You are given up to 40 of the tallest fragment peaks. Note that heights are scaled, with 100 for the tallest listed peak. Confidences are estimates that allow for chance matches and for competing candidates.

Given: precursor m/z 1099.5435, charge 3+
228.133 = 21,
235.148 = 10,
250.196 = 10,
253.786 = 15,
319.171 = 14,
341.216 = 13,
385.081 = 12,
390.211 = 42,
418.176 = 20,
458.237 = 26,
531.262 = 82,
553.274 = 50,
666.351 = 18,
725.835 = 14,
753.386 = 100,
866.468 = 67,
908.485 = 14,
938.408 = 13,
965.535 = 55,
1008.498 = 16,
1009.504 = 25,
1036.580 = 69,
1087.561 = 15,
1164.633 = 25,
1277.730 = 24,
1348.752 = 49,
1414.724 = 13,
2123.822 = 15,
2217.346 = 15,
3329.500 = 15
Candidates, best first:
  (+57.02)-MTQIMFETFNSPAMYVAIQAVLSLYASGR [leaning, 65%]
  M(+57.02)TQIMFETFNSPAMYVAIQAVLSLYASGR [doubtful, 5%]
Ion assignments under the best match:
| m/z | ion |
|---|---|
| 319.171 | y3 +SGR |
| 390.211 | y4 +A |
| 553.274 | y5 +Y |
| 666.351 | y6 +L |
| 753.386 | y7 +S |
| 866.468 | y8 +L |
| 965.535 | y9 +V |
| 1036.580 | y10 +A |
| 1164.633 | y11 +Q |
| 1277.730 | y12 +I |
| 1348.752 | y13 +A |
| 418.176 | b3 +(+57.02)-MTQ |
| 531.262 | b4 +I |
| 938.408 | b7 +MFE |

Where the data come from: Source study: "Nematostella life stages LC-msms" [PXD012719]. Organism: Nematostella vectensis. enzyme=trypsin. Instrument = Q Exactive; fragmentation = HCD.